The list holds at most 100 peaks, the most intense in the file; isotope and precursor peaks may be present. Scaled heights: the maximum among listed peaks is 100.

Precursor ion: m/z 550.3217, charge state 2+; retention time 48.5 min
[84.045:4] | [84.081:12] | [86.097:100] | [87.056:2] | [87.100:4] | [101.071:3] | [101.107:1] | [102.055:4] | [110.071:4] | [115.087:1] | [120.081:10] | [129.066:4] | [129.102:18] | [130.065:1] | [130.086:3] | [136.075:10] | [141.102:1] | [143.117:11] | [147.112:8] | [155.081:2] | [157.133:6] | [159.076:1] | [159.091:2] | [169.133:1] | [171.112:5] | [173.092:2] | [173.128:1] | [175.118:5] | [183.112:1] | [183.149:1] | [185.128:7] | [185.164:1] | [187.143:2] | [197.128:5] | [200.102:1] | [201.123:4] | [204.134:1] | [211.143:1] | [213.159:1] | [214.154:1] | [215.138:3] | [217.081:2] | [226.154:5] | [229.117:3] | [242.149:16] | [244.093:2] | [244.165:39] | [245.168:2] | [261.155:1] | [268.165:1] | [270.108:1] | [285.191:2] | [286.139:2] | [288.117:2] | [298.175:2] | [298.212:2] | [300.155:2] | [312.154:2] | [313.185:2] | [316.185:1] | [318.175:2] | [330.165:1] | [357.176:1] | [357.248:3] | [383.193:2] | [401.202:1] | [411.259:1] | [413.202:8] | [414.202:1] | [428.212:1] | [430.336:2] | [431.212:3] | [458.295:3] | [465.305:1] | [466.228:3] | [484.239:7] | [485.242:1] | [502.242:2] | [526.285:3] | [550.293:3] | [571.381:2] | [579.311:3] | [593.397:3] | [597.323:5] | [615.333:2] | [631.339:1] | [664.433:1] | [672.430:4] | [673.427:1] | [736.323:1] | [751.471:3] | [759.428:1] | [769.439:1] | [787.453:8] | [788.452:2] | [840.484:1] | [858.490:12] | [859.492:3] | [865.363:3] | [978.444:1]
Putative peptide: AGLADTLTIPK (0.99)
Modified residues: none
Formula: C49H86N12O16
Calculated monoisotopic mass: 1098.6285 Da
Mass error: +0.3 ppm
Intensity explained: 70%
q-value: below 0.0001
Measured neutral mass: 1098.629 Da
Residues whose order the peaks leave open: A1-G2
Interpreted peaks: 147.11 [y1]; 244.17 [y2]; 357.25 [y3]; 458.30 [y4]; 571.38 [y5]; 672.43 [y6]; 787.45 [y7]; 858.49 [y8]; 129.07 [b2]; 242.15 [b3]; 313.19 [b4]; 428.21 [b5]; 129.10 [y1-H2O]; 130.09 [y1-NH3]; 226.15 [y2-H2O]; 769.44 [y7-H2O]; 840.48 [y8-H2O]; 101.07 [a2]; 214.15 [a3]; 285.19 [a4]; 143.12 [internal GL-CO]; 157.13 [internal LA-CO]; 171.11 [internal GL]; 183.15 [internal IP-CO]; 185.13 [internal LA]; 187.14 [internal TL-CO]; 197.13 [internal TL-H2O]; 211.14 [internal IP]; 215.14 [internal TL]; 217.08 [internal DT]; 270.11 [internal ADT-H2O]; 288.12 [internal ADT]; 298.18 [internal TLT-H2O]; 300.16 [internal LAD]; 312.15 [internal DTL-H2O]; 316.19 [internal TLT]; 330.17 [internal DTL]; 357.18 [internal GLAD]; 401.20 [internal LADT]; 431.21 [internal DTLT]; 84.08 [K-NH3 immonium]; 86.10 [L/I immonium]; 101.11 [K immonium]; 87.10 [L/I immonium iso1]; 245.17 [y2 iso1]; 788.45 [y7 iso1]; 859.49 [y8 iso1]

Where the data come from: Species sampled: Phaeodactylum tricornutum. Experimental condition: material: cells. Proteins were subjected to digestion with trypsin. Instrument: Q Exactive Plus.